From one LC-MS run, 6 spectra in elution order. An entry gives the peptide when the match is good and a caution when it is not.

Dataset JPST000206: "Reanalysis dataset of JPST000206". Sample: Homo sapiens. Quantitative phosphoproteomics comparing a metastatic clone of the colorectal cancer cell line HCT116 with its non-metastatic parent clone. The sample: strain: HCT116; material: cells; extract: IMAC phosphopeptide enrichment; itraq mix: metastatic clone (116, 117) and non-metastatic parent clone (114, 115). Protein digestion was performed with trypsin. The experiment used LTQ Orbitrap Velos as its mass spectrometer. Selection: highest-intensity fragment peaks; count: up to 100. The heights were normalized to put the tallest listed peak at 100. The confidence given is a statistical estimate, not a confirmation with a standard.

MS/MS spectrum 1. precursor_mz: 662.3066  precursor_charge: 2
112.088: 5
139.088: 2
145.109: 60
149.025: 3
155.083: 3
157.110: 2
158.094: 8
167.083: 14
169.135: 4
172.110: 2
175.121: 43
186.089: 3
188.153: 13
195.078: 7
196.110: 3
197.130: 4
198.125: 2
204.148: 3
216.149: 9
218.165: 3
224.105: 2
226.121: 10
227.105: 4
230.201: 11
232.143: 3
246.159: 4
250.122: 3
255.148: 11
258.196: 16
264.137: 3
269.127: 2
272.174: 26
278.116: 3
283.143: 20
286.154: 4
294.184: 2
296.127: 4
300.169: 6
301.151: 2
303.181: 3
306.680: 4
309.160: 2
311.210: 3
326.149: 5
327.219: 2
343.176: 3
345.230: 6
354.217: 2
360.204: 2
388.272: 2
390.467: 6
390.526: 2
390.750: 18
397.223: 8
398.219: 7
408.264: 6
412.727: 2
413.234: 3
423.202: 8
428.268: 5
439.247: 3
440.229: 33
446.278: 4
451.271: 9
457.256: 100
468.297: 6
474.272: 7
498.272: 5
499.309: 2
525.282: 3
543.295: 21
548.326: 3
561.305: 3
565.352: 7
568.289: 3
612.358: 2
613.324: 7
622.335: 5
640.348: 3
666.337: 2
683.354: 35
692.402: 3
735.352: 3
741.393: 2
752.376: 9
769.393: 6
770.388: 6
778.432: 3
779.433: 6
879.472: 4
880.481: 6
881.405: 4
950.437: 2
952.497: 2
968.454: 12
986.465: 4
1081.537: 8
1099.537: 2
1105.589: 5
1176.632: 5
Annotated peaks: 175.121 (y1), 303.181 (y2), 360.204 (y3), 457.256 (y4), 683.354 (y6), 258.196 (b1), 345.230 (b2), 474.272 (b3), 157.110 (y1-H2O), 158.094 (y1-NH3), 286.154 (y2-NH3), 343.176 (y3-NH3), 439.247 (y4-H2O), 440.229 (y4-NH3), 568.289 (y5-H2O), 752.376 (y7-H3PO4), 968.454 (y9-H3PO4), 327.219 (b2-H2O), 543.295 (b4-H3PO4), 640.348 (b5-H3PO4), 769.393 (b6-H3PO4), 230.201 (a1), 446.278 (a3), 613.324 (p-H3PO4++), 155.083 (PG internal), 186.089 (GQ internal), 227.105 (PE internal), 283.143 (PGQ internal), 112.088 (imm R-NH3), 145.109 (tag ion)
Sequence: (itraq4)-ISES(ph)PEPGQR, probability 99%
Formula: C49[13C]3H87N15[15N]O22P | Backbone bonds with an ion: 8 of 9 | Precursor neutral mass: 1322.599 Da | Order taken from the database: P5-E6

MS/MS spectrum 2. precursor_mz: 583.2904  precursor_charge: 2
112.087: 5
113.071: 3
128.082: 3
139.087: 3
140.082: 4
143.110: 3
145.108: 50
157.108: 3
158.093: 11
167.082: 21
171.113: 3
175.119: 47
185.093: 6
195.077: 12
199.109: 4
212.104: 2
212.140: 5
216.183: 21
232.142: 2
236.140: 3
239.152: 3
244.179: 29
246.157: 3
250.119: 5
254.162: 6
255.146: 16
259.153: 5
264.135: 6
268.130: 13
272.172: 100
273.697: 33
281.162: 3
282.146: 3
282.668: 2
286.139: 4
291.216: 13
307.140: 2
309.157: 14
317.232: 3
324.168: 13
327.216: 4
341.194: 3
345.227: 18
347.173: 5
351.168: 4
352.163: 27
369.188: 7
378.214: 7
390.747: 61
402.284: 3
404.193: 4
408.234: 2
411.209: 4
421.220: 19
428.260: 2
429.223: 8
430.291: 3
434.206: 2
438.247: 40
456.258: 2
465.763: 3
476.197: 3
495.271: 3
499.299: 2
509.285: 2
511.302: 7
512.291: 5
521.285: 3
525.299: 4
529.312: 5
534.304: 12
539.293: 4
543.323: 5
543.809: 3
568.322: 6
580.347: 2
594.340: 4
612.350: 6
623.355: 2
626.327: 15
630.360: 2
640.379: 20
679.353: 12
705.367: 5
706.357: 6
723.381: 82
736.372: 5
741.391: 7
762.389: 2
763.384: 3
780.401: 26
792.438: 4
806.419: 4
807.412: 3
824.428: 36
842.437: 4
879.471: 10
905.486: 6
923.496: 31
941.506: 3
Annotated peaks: 175.119 (y1), 272.172 (y2), 244.179 (b1), 345.227 (b2), 529.312 (b4), 630.360 (b5), 157.108 (y1-H2O), 158.093 (y1-NH3), 254.162 (y2-H2O), 255.146 (y2-NH3), 341.194 (y3-H3PO4), 438.247 (y4-H3PO4), 539.293 (y5-H3PO4), 626.327 (y6-H3PO4), 723.381 (y7-H3PO4), 824.428 (y8-H3PO4), 327.216 (b2-H2O), 511.302 (b4-H2O), 612.350 (b5-H2O), 216.183 (a1), 317.232 (a2), 534.304 (p-H3PO4++), 167.082 (PS-H2O internal), 171.113 (TP-CO internal), 185.093 (PS internal), 199.109 (TP internal), 268.130 (TPS-H2O internal), 286.139 (TPS internal), 112.087 (imm R-NH3), 145.108 (tag ion)
Sequence: (itraq4)-VTPSTPS(ph)PR, probability 98%
Formula: C44[13C]3H81N13[15N]O18P | Backbone bonds with an ion: 6 of 8 | Precursor neutral mass: 1164.566 Da | Order taken from the database: P3-S4, P6-S7

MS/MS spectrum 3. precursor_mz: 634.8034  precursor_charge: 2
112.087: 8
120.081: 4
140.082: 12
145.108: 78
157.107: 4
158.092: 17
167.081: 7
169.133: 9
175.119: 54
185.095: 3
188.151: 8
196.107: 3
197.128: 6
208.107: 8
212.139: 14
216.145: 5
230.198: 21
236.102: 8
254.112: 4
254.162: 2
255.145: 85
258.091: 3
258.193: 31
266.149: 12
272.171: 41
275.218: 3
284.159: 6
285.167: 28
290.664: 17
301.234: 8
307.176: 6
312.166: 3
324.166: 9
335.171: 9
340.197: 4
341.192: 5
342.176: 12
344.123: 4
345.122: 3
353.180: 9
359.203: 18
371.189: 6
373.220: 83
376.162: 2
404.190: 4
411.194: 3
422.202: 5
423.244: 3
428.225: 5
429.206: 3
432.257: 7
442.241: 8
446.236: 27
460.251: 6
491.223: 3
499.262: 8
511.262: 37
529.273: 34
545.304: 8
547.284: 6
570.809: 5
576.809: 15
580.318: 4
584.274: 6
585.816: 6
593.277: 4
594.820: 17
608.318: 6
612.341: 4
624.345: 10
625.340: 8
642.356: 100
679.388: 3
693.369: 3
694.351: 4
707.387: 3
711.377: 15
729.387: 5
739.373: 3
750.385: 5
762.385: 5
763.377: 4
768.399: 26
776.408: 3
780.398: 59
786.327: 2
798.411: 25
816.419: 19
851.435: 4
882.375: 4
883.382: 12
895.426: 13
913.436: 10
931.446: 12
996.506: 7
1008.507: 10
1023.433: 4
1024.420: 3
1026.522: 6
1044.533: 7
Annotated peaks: 175.119 (y1), 272.171 (y2), 359.203 (y3), 446.236 (y4), 545.304 (y5), 642.356 (y6), 258.193 (b1), 373.220 (b2), 460.251 (b3), 157.107 (y1-H2O), 158.092 (y1-NH3), 254.162 (y2-H2O), 255.145 (y2-NH3), 341.192 (y3-H2O), 342.176 (y3-NH3), 428.225 (y4-H2O), 429.206 (y4-NH3), 624.345 (y6-H2O), 711.377 (y7-H3PO4), 798.411 (y8-H3PO4), 913.436 (y9-H3PO4), 442.241 (b3-H2O), 529.273 (b4-H3PO4), 996.506 (b9-H3PO4), 230.198 (a1), 432.257 (a3), 585.816 (p-H3PO4++), 167.081 (SP-H2O internal), 169.133 (PV-CO internal), 185.095 (SP internal), 197.128 (PV internal), 266.149 (PVS-H2O internal), 284.159 (PVS internal), 371.189 (PVSS internal), 112.087 (imm R-NH3), 145.108 (tag ion)
Sequence: (itraq4)-LDSS(ph)PVSSPR, probability 95%
Formula: C47[13C]3H86N14[15N]O21P | Backbone bonds with an ion: 9 of 9 | Precursor neutral mass: 1267.592 Da | Order taken from the database: none

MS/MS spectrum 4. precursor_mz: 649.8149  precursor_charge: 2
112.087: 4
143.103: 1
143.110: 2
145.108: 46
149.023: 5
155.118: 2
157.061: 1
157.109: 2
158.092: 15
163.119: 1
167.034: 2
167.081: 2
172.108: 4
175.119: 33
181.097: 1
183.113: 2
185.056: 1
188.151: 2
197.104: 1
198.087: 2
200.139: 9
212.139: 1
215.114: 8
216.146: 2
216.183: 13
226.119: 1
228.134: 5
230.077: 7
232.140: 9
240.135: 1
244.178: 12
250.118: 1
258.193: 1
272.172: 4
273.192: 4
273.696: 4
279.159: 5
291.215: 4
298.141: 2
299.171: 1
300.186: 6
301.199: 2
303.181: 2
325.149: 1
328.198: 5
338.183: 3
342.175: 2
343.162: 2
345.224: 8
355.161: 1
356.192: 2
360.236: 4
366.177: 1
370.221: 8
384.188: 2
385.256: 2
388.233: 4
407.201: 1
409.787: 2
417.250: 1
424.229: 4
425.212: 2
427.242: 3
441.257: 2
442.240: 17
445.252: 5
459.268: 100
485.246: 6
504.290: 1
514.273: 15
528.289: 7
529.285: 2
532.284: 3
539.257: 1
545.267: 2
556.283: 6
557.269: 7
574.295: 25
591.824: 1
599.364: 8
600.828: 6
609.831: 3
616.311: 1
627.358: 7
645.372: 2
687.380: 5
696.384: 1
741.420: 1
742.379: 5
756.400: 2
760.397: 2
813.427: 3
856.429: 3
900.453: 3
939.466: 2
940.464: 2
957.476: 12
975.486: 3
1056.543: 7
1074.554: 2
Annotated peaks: 175.119 (y1), 232.140 (y2), 345.224 (y3), 459.268 (y4), 574.295 (y5), 687.380 (y6), 244.178 (b1), 301.199 (b2), 388.233 (b3), 445.252 (b4), 157.109 (y1-H2O), 158.092 (y1-NH3), 215.114 (y2-NH3), 328.198 (y3-NH3), 441.257 (y4-H2O), 442.240 (y4-NH3), 556.283 (y5-H2O), 557.269 (y5-NH3), 756.400 (y7-H3PO4), 813.427 (y8-H3PO4), 900.453 (y9-H3PO4), 957.476 (y10-H3PO4), 370.221 (b3-H2O), 427.242 (b4-H2O), 514.273 (b5-H3PO4), 627.358 (b6-H3PO4), 742.379 (b7-H3PO4), 856.429 (b8-H3PO4), 216.183 (a1), 360.236 (a3), 600.828 (p-H3PO4++), 200.139 (NL-CO internal), 228.134 (NL internal), 230.077 (DN internal), 343.162 (LDN internal), 112.087 (imm R-NH3), 145.108 (tag ion)
Sequence: (itraq4)-VGSGS(ph)LDNLGR, probability 98%
Formula: C47[13C]3H88N16[15N]O21P | Backbone bonds with an ion: 10 of 10 | Precursor neutral mass: 1297.615 Da | Order taken from the database: none

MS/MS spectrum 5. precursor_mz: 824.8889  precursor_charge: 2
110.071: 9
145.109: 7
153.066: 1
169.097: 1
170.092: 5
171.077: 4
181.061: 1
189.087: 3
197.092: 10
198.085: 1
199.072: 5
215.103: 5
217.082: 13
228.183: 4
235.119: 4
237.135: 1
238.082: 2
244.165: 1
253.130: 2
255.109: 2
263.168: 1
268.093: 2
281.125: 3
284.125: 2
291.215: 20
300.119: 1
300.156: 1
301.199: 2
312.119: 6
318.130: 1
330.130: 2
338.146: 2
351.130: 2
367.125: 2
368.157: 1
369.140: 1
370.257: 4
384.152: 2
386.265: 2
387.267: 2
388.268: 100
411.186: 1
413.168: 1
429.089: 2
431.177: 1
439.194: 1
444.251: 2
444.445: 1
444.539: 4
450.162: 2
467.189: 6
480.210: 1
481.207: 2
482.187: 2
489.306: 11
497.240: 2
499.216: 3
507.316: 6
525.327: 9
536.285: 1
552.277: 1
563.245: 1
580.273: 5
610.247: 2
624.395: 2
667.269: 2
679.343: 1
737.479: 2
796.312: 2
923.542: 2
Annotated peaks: 291.215 (y1), 388.268 (y2), 525.327 (y3), 624.395 (y4), 737.479 (y5), 923.542 (y7), 215.103 (b2), 330.130 (b3), 431.177 (b4), 370.257 (y2-H2O), 507.316 (y3-H2O), 197.092 (b2-H2O), 312.119 (b3-H2O), 413.168 (b4-H2O), 189.087 (TD-CO internal), 199.072 (TD-H2O internal), 217.082 (TD internal), 235.119 (HP internal), 237.135 (VH internal), 300.119 (TDT-H2O internal), 300.156 (GEL internal), 318.130 (TDT internal), 110.071 (imm H), 145.109 (tag ion)
Sequence: (ac)-ATDTS(ph)QGELVHPK(itraq4), probability 75%; or (ac)-ATDT(ph)SQGELVHPK(itraq4), probability 20%
Precursor neutral mass: 1647.763 Da

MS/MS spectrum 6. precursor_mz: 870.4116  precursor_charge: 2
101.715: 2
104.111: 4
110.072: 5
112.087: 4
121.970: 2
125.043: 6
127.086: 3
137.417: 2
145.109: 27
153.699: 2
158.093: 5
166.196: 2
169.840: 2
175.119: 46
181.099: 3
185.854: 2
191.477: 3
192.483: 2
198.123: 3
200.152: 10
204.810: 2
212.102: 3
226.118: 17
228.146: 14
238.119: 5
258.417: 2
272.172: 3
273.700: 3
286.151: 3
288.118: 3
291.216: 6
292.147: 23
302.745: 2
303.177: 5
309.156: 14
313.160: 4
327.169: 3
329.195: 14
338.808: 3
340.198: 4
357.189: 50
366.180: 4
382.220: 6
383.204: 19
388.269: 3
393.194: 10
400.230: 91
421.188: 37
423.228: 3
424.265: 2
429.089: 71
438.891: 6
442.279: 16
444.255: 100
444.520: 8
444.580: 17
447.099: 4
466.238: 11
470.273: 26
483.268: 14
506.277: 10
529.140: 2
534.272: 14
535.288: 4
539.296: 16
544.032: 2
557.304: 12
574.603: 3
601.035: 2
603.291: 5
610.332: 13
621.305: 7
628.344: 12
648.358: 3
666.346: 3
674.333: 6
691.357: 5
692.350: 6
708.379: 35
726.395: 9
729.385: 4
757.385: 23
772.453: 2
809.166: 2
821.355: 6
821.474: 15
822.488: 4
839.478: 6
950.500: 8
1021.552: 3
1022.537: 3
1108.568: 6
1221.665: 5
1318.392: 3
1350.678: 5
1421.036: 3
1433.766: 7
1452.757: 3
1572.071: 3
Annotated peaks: 175.119 (y1), 303.177 (y2), 400.230 (y3), 292.147 (b1), 421.188 (b2), 534.272 (b3), 621.305 (b4), 158.093 (y1-NH3), 286.151 (y2-NH3), 382.220 (y3-H2O), 383.204 (y3-NH3), 483.268 (y4-H3PO4), 708.379 (y6-H3PO4), 950.500 (y8-H3PO4), 1021.552 (y9-H3PO4), 1108.568 (y10-H3PO4), 1221.665 (y11-H3PO4), 357.189 (b2-CH4SO), 470.273 (b3-CH4SO), 557.304 (b4-CH4SO), 603.291 (b4-H2O), 628.344 (b5-CH4SO), 674.333 (b5-H2O), 757.385 (b6-CH4SO), 393.194 (a2), 506.277 (a3), 288.118 (SAE internal), 112.087 (imm R-NH3), 145.109 (tag ion)
Sequence: (itraq4)-M(ox)EISAELPQT(ph)PQR, probability 99%
Formula: C67[13C]3H119N19[15N]O27PS | Backbone bonds with an ion: 7 of 12 | Precursor neutral mass: 1738.809 Da | Order taken from the database: A5-T10